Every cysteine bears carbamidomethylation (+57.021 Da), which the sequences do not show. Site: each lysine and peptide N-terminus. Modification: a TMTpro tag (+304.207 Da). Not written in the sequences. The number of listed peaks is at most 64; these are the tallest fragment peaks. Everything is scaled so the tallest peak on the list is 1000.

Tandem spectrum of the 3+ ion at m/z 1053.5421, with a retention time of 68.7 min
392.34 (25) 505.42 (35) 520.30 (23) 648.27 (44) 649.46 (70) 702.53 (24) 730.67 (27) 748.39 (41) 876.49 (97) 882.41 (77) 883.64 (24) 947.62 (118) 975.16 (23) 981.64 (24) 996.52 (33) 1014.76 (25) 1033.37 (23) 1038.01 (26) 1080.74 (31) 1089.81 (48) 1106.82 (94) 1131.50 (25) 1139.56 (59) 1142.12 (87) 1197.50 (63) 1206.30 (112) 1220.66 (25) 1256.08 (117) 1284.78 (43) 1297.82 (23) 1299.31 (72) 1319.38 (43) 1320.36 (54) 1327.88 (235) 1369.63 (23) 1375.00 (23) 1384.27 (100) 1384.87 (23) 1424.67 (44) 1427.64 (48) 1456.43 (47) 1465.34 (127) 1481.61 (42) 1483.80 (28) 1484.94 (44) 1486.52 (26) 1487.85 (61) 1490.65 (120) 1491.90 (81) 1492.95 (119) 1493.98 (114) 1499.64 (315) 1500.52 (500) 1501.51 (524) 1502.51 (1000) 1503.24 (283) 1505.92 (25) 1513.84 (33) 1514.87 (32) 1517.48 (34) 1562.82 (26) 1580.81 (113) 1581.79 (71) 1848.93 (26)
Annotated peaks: 392.34 [b1]; 505.42 [b2]; 520.30 [y6]; 648.27 [y8]; 748.39 [b5]; 876.49 [b6]; 882.41 [y10]; 947.62 [b7]; 975.16 [b17++]; 981.64 [y11]; 1014.76 [y22++]; 1080.74 [b20-H2O++]; 1089.81 [b20++]; 1106.82 [y24++]; 1131.50 [b9]; 1139.56 [y13]; 1142.12 [y25++]; 1206.30 [y26++]; 1220.66 [b22++]; 1256.08 [b23++ or y27++]; 1284.78 [b24++]; 1299.31 [y28++]; 1320.36 [b25++]; 1327.88 [y29++]; 1384.27 [y30++]; 1492.95 [b30++]; 1562.82 [y18-H2O]; 1580.81 [y18]; 1581.79 [y18 13C]
Ranked matches:
#1 SLGSVQAPSYGARPVSSAASVYAGAGGSGSR, probability 99%
PTMs: only the fixed ones | Elemental formula: C128[13C]7H217N39[15N]2O46 | Monoisotopic mass: 3157.6077 Da | Mass error: -1.0 ppm | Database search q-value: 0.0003 | From protein: Keratin, type I cytoskeletal 18 (KRT18, P05783) | Protein positions: 15-45 | Organism: Homo sapiens

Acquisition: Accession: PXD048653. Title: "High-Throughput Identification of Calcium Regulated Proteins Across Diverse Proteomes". The biological material was derived from Homo sapiens. Conditions of this sample: strain: HEK293T; material: cell lysate, soluble fraction after heating; treatment: thermal gradient 42-62 °C (PISA); fraction: 3. Proteolytic enzyme: trypsin. Precursors were fragmented using CID; instrument: Orbitrap Eclipse. Expect fragment mass errors of up to 0.5 m/z.